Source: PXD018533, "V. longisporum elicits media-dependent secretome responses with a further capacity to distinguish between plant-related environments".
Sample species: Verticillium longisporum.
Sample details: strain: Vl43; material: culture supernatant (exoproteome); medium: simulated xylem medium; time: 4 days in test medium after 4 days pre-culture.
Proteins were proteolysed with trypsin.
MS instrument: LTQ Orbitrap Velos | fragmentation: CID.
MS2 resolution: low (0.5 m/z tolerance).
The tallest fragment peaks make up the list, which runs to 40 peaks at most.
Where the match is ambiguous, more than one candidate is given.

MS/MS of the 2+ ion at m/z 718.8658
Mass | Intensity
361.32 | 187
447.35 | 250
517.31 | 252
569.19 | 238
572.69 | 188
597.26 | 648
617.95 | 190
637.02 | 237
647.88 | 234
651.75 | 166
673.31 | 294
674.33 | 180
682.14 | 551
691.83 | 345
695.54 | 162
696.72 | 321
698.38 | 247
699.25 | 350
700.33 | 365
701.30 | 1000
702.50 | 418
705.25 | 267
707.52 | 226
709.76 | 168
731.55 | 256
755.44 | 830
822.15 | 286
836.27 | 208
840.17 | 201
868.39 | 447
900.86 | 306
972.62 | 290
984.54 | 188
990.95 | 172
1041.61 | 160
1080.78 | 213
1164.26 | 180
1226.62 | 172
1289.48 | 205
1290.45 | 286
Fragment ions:
b5 569.19
y5 597.26
y6 698.38
parent-18^2 709.76
y7 755.44
y8 868.39
a10 984.54
b12 1290.45
Best hit: VLENLLGTGDDYK
Chance of being right: 90%
Close rivals: none
PTMs: none | Residues whose order the peaks leave open: V1-L5, G9-Y12